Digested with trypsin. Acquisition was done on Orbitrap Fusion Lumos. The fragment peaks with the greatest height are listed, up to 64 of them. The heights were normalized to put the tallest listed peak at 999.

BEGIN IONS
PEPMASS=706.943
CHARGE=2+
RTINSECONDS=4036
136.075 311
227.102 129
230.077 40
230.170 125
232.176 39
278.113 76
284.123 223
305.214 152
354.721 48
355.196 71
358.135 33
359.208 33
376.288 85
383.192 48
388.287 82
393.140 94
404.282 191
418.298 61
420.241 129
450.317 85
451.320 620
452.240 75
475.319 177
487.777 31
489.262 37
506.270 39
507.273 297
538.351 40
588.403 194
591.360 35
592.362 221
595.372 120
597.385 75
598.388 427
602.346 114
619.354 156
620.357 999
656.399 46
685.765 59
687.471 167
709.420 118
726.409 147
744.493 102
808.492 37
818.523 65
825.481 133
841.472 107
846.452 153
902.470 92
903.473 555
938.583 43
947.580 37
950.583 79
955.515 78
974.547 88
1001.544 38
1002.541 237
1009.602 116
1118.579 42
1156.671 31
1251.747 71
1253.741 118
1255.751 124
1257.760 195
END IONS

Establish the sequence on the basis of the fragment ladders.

The precursor ion at m/z 706.943 carries charge 2+, so its neutral mass is 1411.871 Da.

y ions, from the C-terminus, starting at water plus a proton (19.018):
y1 451.320: +432.302 = K(+304.21)
y2 538.351: +87.031 = S
y3 595.372: +57.021 = G
y4 726.409: +131.037 = M
y5 825.481: +99.072 = V
y7 1009.602: +184.121 = possibly A + L/I (order not shown)
Intact peptide (MH+) less the final y ion: 403.28 = V with the terminal +304.21

Reading from the N-terminal end, the b series starts at a proton (1.007):
b1 404.282: +403.275 = V with the terminal +304.21
b2 475.319: +71.037 = A
b3 588.403: +113.084 = L/I
b4 687.471: +99.068 = V

Calculated mass 1411.872 Da; matched peptide [TMTpro]-VAIVMGSK[TMTpro]. Telling L from I takes more than these masses.

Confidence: 99%
What each peak is:
| m/z | ion |
|---|---|
| 305.214 | tag ion |
| 355.196 | y4-NH3++ |
| 376.288 | a1+ |
| 404.282 | b1+ |
| 451.320 | y1+ |
| 475.319 | b2+ |
| 538.351 | y2+ |
| 588.403 | b3+ |
| 595.372 | y3+ |
| 687.471 | b4+ |
| 726.409 | y4+ |
| 825.481 | y5+ |
| 1009.602 | y7+ |
Likely interfering peptide: [TMTpro]-DSLPEGVYNDQFK[TMTpro] (3+), giving b2+ 507.273, y2+ 598.388, b3+ 620.357, y4+ 841.472, b5+ 846.452, b6+ 903.473, y5+ 955.515, b7+ 1002.541, y6+ 1118.579